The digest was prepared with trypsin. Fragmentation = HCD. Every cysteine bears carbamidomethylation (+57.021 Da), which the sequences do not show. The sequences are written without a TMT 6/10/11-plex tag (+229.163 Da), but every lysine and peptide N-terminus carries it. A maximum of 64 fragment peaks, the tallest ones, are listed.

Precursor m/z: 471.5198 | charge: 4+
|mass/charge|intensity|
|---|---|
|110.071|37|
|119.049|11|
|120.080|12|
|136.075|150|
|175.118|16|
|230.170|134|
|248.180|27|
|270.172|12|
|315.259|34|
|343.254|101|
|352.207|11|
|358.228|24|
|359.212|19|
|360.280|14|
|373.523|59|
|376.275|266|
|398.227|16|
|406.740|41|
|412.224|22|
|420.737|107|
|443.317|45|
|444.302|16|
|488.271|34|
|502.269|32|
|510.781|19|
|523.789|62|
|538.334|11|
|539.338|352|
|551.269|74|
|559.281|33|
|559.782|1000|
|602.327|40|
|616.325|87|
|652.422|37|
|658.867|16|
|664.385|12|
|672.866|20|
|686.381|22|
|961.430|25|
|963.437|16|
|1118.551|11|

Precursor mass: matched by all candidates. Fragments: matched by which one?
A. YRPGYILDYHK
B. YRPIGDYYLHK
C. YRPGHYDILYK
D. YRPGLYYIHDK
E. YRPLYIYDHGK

C; YRPGHYDILYK. How many b and y ions does each candidate match? 2 for A, 1 for B, 12 for C, 2 for D and 1 for E.

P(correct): 99%
Annotation:
376.275  y1
539.338  y2
270.172  y2 2+
652.422  y3
352.207  b4 2+
420.737  b5 2+
502.269  b6 2+
1118.551  b7
559.782  b7 2+
373.523  b7 3+
616.325  b8 2+
672.866  b9 2+
658.867  y9-H2O 2+
686.381  b4-NH3
412.224  b5-NH3 2+
551.269  b7-NH3 2+
110.071  Imm-H
136.075  Imm-Y
230.170  cleaved tag